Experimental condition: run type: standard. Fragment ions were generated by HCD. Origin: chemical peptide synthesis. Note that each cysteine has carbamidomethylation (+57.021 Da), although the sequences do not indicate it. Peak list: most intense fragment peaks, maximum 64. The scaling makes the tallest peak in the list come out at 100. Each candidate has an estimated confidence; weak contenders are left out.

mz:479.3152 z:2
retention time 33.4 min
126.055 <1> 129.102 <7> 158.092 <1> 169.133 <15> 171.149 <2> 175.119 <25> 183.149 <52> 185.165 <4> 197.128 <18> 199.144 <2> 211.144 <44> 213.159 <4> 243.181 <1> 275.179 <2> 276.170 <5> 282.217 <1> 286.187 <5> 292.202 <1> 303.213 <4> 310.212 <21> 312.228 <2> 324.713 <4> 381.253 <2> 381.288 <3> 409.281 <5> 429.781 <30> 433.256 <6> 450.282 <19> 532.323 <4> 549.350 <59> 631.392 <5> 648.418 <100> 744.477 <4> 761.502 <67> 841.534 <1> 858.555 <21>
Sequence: VPLVVFKR
Match confidence: confident
Mods: none
Molecular formula: C47H80N12O9
Mass error: -1.3 ppm
Matched intensity: 98%
Measured neutral mass: 956.616 Da
Interpreted peaks: {"158.09": "y1-NH3", "169.13": "a2", "171.15": "int. VV-CO", "175.12": "y1", "183.15": "int. PL-CO", "185.17": "int. LV-CO", "197.13": "b2", "199.14": "int. VV", "211.14": "int. PL", "213.16": "int. LV", "275.18": "y4^2", "276.17": "int. FK", "282.22": "a3", "286.19": "y2-NH3", "292.20": "b3-H2O", "303.21": "y2", "310.21": "b3", "312.23": "int. LVV", "324.71": "y5^2", "381.25": "y6^2", "381.29": "a4", "409.28": "b4", "429.78": "y7^2", "433.26": "y3-NH3", "450.28": "y3", "532.32": "y4-NH3", "549.35": "y4", "631.39": "y5-NH3", "648.42": "y5", "744.48": "y6-NH3", "761.50": "y6", "841.53": "y7-NH3", "858.56": "y7"}